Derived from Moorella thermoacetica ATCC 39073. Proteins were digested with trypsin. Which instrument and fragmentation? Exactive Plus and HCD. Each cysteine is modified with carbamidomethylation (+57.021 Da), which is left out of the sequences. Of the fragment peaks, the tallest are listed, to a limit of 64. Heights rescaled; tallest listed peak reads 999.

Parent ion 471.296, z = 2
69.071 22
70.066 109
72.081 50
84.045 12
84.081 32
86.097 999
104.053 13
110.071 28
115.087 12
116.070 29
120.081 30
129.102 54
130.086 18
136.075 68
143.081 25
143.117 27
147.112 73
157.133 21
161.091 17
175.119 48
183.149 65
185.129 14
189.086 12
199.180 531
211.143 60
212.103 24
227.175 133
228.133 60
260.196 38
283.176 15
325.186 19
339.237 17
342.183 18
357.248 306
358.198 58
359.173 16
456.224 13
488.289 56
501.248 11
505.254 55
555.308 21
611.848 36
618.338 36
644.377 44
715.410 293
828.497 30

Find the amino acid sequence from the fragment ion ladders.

With a charge of 2+, the precursor at m/z 471.296 amounts to 940.577 Da as a neutral molecule.

The y-ion series, read from the C-terminus, with a start of 19.018 (water plus a proton):
y1 147.112: +128.094 = K
y2 260.196: +113.084 = L/I
y3 357.248: +97.052 = P
y4 488.289: +131.041 = M
y ion 644.377: +156.088 = a gap, perhaps R, or G + V
y ion 715.410: +71.033 = A
y ion 828.497: +113.087 = L/I
Remaining mass between the last y ion and MH+: 113.09 = L/I

Combined: LLA[156.088 Da]MPLK. These steps give only the mass of each gap. L is written for L/I.

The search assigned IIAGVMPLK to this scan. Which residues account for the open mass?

The gap of 156.088 is GV, calculated 156.090.
Its calculated mass is 940.578 Da, and the precursor gives 940.577.

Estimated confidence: 99%
Interpreted peaks:
* 86.097 = immonium L/I
* 199.180 = a2
* 357.248 = y3
* 715.410 = y7
* 227.175 = b2
* 70.066 = immonium P
* 147.112 = y1
* 183.149 = internal-PL-CO
* 228.133 = internal-AGV
* 211.143 = internal-PL
* 488.289 = y4
* 129.102 = y1-H2O
* 72.081 = immonium V
* 644.377 = y6
* 260.196 = y2
* 84.081 = immonium K-NH3
* 828.497 = y8
* 157.133 = internal-IA-CO
* 342.183 = internal-MPL
* 130.086 = y1-NH3
* 339.237 = y3-H2O
* 359.173 = internal-AGVM
* 185.129 = internal-IA
* 104.053 = immonium M